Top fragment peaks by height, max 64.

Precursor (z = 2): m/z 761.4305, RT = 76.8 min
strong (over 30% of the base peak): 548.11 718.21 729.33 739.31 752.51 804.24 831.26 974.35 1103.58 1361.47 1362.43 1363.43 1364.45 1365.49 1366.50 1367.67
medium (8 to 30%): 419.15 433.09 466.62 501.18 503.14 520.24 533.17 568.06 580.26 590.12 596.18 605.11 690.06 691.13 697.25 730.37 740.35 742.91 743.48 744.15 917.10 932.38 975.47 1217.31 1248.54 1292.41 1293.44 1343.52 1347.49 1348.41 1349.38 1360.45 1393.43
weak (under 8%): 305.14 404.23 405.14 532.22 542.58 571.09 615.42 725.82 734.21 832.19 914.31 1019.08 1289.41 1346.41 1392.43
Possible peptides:
1. (+304.21)-NEGILTSTGAVR	very high, 99%
Elemental formula: C58[13C]7H113N17[15N]2O22
Precursor error: -1.2 ppm
Bond coverage: 9 of 11
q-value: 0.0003
Ion assignments: {"y5": 503.14, "y6": 590.12, "y7": 691.13, "y8": 804.24, "y10": 974.35, "y11": 1103.58, "b1": 419.15, "b2": 548.11, "b3": 605.11, "b4": 718.21, "b5": 831.26, "b6": 932.38, "b10": 1248.54, "b11": 1347.49, "b6-H2O": 914.31, "a2": 520.24, "parent-H2O(2+)": 752.51, "b5+i": 832.19, "y10+i": 975.47, "b11+i": 1348.41}

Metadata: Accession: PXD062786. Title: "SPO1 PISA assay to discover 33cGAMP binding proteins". The sample was taken from Bacillus phage SPO1. Experimental condition: material: phage-infected cell lysate; extract: soluble protein after heat treatment (PISA); multiplexed conditions: buffer control, 3′3′-cGAMP 200 µM, 3′3′-cGG 200 µM; heat gradient 48–58 °C. The digestion used trypsin. Which instrument and fragmentation? Orbitrap Eclipse and CID. Expect fragment mass errors of up to 0.5 m/z.